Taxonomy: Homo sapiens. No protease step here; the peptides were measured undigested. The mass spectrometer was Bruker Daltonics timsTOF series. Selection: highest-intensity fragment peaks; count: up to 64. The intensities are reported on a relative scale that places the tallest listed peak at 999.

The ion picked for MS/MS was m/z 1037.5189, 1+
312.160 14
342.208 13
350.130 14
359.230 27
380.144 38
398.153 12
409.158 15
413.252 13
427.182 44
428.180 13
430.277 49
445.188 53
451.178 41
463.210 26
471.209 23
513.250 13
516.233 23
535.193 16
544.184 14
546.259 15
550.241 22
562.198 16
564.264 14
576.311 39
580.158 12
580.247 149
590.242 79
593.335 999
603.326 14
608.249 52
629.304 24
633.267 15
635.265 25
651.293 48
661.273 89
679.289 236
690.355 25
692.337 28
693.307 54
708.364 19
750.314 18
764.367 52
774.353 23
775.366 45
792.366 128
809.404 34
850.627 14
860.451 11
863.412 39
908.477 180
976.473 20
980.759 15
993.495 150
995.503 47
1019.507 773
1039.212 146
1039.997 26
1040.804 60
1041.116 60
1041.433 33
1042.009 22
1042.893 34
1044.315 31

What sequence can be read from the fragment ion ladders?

Precursor m/z 1037.5189, charge 1+, neutral mass 1036.512 Da.

Start at 19.018 (water plus a proton) and follow the y series from the C-terminus:
y 359.230: +340.212 = an unresolved gap
y 430.277: +71.047 = A
y 593.335: +163.058 = Y
y 708.364: +115.029 = D
y 809.404: +101.040 = T
y 908.477: +99.073 = V
From the final y ion to the whole peptide (MH+): 129.04 = E

b ladder from the N-terminus, baseline proton = 1.007:
b 445.188: +444.181 = an unresolved gap
b 608.249: +163.061 = Y
b 679.289: +71.040 = A
b 792.366: +113.077 = L/I
b 863.412: +71.046 = A
Final b -> MH+ less water: 156.10 = R

The match is the peptide EVTDYAIAR. Its calculated mass is 1036.519 Da. These steps cannot tell L from I.

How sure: 99%
Fragment matches: 359.23 is y3+ | 430.28 is y4+ | 593.34 is y5+ | 708.36 is y6+ | 809.40 is y7+ | 908.48 is y8+ | 445.19 is b4+ | 608.25 is b5+ | 679.29 is b6+ | 792.37 is b7+ | 863.41 is b8+ | 413.25 is y4-NH3+ | 576.31 is y5-NH3+ | 690.36 is y6-H2O+ | 427.18 is b4-H2O+ | 590.24 is b5-H2O+ | 661.27 is b6-H2O+ | 774.35 is b7-H2O+ | 580.25 is a5+ | 651.29 is a6+ | 764.37 is a7+ | 1019.51 is precursor-H2O+ | 350.13 is DYA internal | 380.14 is TDY internal | 451.18 is TDYA internal | 463.21 is DYAI internal | 428.18 is b4-H2O+ 13C